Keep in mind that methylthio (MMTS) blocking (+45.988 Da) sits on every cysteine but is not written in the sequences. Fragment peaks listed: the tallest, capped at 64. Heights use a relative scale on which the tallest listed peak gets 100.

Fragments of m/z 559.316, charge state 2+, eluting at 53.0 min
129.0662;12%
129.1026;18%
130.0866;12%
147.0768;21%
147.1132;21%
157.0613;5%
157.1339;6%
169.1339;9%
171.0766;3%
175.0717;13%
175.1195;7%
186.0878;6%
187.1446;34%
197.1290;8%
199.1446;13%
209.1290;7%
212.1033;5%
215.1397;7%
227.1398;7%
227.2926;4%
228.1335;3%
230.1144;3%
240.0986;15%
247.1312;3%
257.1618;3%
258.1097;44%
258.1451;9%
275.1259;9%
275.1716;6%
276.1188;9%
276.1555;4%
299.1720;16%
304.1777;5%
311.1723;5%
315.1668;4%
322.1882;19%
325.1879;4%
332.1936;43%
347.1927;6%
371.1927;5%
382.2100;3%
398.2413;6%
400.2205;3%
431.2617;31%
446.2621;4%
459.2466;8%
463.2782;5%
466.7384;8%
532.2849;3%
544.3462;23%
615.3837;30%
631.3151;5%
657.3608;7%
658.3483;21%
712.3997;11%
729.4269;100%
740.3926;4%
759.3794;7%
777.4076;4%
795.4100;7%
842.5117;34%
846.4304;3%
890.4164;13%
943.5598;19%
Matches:
1. SSTINALVGQK (prob. 99%)
Calculated monoisotopic mass: 1116.6139 Da; Backbone bonds with an ion: 9 of 10; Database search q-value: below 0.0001; Residues whose order the peaks leave open: none
Peak identities:
  147.11 y1
  275.17 y2
  332.19 y3
  431.26 y4
  544.35 y5
  615.38 y6
  729.43 y7
  842.51 y8
  943.56 y9
  175.07 b2
  276.12 b3
  129.10 y1-H2O
  130.09 y1-NH3
  257.16 y2-H2O
  258.15 y2-NH3
  315.17 y3-NH3
  712.40 y7-NH3
  463.28 y9-H2O++
  157.06 b2-H2O
  258.11 b3-H2O
  371.19 b4-H2O
  147.08 a2
  186.09 internal-NA
  187.14 internal-TI-CO
  197.13 internal-TI-H2O
  215.14 internal-TI
  228.13 internal-IN
  299.17 internal-INA
  398.24 internal-NALV
  400.22 internal-TINA

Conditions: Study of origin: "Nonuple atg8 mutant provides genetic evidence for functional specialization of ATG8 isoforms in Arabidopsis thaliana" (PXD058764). Organism(s): Arabidopsis thaliana. Recorded for this sample: strain: Col-0; material: seedlings, 7-day-old; extract: streptavidin pull-down of biotinylated proteins, on-bead trypsin digest. Proteins were cut into peptides with trypsin. Fragmentation: HCD; instrument: Orbitrap Exploris 480.